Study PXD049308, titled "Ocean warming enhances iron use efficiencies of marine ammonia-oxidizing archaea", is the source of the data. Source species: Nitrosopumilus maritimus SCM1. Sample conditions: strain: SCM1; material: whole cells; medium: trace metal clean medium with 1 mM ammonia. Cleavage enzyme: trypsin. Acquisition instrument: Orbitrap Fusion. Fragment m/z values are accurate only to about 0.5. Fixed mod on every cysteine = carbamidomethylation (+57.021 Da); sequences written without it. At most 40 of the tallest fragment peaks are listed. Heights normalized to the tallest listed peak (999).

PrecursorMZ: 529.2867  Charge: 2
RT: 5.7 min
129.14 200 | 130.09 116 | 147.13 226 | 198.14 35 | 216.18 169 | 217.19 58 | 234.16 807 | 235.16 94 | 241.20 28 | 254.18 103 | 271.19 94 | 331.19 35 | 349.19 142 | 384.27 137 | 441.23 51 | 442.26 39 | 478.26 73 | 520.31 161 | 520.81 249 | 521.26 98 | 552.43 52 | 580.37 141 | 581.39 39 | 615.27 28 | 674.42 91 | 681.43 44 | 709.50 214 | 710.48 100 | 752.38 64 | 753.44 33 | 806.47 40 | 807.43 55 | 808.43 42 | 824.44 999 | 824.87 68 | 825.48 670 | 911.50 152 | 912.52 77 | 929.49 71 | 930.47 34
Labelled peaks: {"129.14": "y1-H2O", "147.13": "y1", "216.18": "y2-H2O", "234.16": "y2", "241.20": "b4++", "254.18": "b2-NH3", "271.19": "b2", "331.19": "y3-H2O", "349.19": "y3", "384.27": "b3", "478.26": "y4", "520.31": "p-H2O++", "552.43": "a5", "580.37": "b5", "581.39": "b5 isotope", "674.42": "y6", "681.43": "a6", "709.50": "b6", "710.48": "b6 isotope", "806.47": "b7-H2O", "807.43": "b7-NH3", "824.44": "b7", "911.50": "b8", "912.52": "b8 isotope"}
Leading candidate: NRLPVEDSK (high)
Elemental formula: C44H76N14O16
Bonds covered: 7 of 8
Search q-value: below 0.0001
Source protein: Peptidyl-prolyl cis-trans isomerase (Nmar_1730, A9A2U9)
Species: Nitrosopumilus maritimus
Residues the ladder does not order: N1-R2